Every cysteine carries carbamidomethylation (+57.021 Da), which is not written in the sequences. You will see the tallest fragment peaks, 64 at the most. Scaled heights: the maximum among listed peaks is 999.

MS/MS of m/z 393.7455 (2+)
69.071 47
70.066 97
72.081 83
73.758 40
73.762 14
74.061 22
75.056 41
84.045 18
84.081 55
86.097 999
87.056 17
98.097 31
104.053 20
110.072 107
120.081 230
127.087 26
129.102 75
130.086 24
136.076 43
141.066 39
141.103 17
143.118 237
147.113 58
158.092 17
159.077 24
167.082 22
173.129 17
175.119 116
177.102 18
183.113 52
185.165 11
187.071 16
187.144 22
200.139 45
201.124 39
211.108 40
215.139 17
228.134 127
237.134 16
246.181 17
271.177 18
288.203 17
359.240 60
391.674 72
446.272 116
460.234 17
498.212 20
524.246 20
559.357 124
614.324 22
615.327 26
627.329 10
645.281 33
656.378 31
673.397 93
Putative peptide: INLSALR [99%]
Modifications: none
Elemental formula: C34H63N11O10
Precursor error: +0.6 ppm
Matched intensity: 55%
Bonds covered: 6 of 6
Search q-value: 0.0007
Organism: Nematostella vectensis
Stretches of unproven order: none
Matched peaks: 86.10: immonium L/I; 87.06: immonium N; 141.07: int SA-18; 158.09: y1-17; 159.08: int SA; 173.13: int LS-28; 175.12: y1; 183.11: int LS-18; 200.14: a2; 201.12: int LS; 211.11: b2-17; 228.13: b2; 271.18: y2-17; 288.20: y2; 359.24: y3; 446.27: y4; 559.36: y5; 656.38: y6-17; 673.40: y6

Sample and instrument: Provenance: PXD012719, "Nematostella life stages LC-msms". The material is from Nematostella vectensis. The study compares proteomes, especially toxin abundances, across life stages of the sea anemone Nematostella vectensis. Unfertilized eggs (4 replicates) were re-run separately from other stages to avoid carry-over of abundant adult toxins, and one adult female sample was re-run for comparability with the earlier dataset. The protease here was trypsin. The measurements used Q Exactive as the mass spectrometer and HCD for fragmentation.